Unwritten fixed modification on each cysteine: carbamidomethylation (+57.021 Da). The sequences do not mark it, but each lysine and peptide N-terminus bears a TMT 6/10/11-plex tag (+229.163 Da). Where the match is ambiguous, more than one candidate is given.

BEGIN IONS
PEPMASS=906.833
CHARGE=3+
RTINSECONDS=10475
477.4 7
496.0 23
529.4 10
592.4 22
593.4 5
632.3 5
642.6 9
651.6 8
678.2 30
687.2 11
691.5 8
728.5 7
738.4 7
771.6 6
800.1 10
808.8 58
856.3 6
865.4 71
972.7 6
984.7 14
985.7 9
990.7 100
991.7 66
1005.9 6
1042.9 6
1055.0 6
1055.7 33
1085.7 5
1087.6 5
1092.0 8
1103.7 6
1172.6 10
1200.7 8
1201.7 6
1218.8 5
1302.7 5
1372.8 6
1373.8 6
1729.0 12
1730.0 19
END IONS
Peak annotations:
990.7: y7
865.4: b14++
991.7: y7 iso1
808.8: b13++
678.2: b11-H2O++
496.0: y7++
592.4: y3
984.7: b7
1729.0: b14
687.2: b11++
1172.6: b20++
529.4: b3
642.6: b10-H2O++ or b4
985.7: b7 iso1
651.6: b10++
691.5: y4
477.4: y2
972.7: y7-H2O
1373.8: b11 iso1
1372.8: b11
771.6: b5
1103.7: y8
593.4: y3 iso1
1218.8: y9
Putative IDs:
1. SLVLENVTDTAQDIPTTVDTK | secure
Modifications: only the fixed ones
Calculated monoisotopic mass: 2717.4741 Da
Share of listed intensity explained: 78%
Cleavages seen: 12 of 20
Organism: Homo sapiens
Observed mass: 2717.477 Da
Residues whose order the peaks leave open: S1-V3, L4-E5, N6-V7, T8-T10, P15-T17

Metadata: Sampled organism(s): Homo sapiens. The sample: run type: fraction series; strain: Jurkat; material: cells; health: T-cell acute lymphoblastic leukemia cell line; time: 4 hours; tmt channels: vehicle (DMSO) x3, ALV1 1 µM, ALV2 1 µM; fraction: 14. The sample was digested using trypsin. Setup: Orbitrap Fusion Lumos, CID. Expect fragment mass errors of up to 0.5 m/z.